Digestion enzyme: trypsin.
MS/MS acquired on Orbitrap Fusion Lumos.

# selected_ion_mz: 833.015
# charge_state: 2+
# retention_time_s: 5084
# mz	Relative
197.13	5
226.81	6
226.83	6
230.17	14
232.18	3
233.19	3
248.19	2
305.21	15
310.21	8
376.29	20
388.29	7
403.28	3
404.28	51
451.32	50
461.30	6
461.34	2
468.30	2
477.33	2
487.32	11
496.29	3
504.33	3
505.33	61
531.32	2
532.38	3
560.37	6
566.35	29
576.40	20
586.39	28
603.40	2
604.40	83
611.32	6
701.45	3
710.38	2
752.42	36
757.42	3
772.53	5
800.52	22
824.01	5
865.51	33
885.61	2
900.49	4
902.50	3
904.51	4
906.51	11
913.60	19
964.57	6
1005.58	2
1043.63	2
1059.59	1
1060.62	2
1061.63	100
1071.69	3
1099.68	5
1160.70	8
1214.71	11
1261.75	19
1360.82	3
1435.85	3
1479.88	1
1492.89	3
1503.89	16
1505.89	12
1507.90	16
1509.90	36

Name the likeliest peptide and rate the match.
(+304.21)-VTVPVLWDK(+304.21) (0.99)

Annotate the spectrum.
197.13 = int VP, 305.21 = intact tag, 310.21 = int PVL, 376.29 = a1+, 404.28 = b1+, 451.32 = y1+, 477.33 = a2+, 487.32 = b2-H2O+, 496.29 = int PVLW, 505.33 = b2+, 531.32 = y6++, 566.35 = y2+, 576.40 = a3+, 586.39 = b3-H2O+, 604.40 = b3+, 611.32 = int PVLWD, 701.45 = b4+, 752.42 = y3+, 772.53 = a5+, 800.52 = b5+, 824.01 = precursor-H2O++, 865.51 = y4+, 885.61 = a6+, 913.60 = b6+, 964.57 = y5+, 1043.63 = y6-H2O+, 1061.63 = y6+, 1071.69 = a7+, 1099.68 = b7+, 1160.70 = y7+, 1214.71 = b8+, 1261.75 = y8+

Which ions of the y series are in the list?
y1, y2, y3, y4, y5, y6, y7 and y8.

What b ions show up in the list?
b1, b2, b3, b4, b5, b6, b7 and b8.